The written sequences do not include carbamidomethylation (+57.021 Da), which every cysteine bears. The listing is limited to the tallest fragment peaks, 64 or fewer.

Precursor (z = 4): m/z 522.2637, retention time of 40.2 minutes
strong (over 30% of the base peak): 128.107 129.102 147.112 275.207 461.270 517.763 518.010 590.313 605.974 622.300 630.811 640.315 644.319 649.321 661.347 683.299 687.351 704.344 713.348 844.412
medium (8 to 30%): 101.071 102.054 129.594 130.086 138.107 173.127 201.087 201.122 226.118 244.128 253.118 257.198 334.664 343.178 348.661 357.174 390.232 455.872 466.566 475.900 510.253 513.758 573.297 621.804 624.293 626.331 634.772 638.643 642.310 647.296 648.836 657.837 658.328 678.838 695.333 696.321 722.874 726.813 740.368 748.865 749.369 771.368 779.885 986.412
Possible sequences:
1. [Acetyl]-LDKENALDRAEQAEADKK (low, 50%)
2. [Acetyl]-LDKENAIDRAEQAEADKK (low, 50%)
Labelled peaks, taking the likeliest candidate: 147.11 y1+, 275.21 y2+, 138.11 y2++, 390.23 y3+, 461.27 y4+, 590.31 y5+, 661.35 y6+, 573.30 y10++, 630.81 y11++, 687.35 y12++, 722.87 y13++, 779.89 y14++, 844.41 y15++, 605.97 y16+++, 644.32 y17+++, 642.31 b5+, 713.35 b6+, 357.17 b6++, 649.32 b11++, 475.90 b12+++, 748.87 b13++, 129.10 y1-H2O+, 130.09 y1-NH3+, 257.20 y2-H2O+, 129.59 y2-NH3++, 621.80 y11-H2O++, 622.30 y11-NH3++, 678.84 y12-NH3++, 771.37 y14-NH3++, 253.12 b2-H2O+, 510.25 b4-H2O+, 624.29 b5-H2O+, 695.33 b6-H2O+, 696.32 b6-NH3+, 348.66 b6-NH3++, 640.32 b11-H2O++, 704.34 b12-H2O++, 128.11 a1+, 517.76 parent-H2O++++, 518.01 parent-NH3++++, 201.09 internal AE, 244.13 internal DK, 101.07 Imm-Q, 102.05 Imm-E, 749.37 b13++ 13C

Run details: The origin of the sample is Homo sapiens. Enzyme used for proteolysis: trypsin. Fragmentation technique: HCD.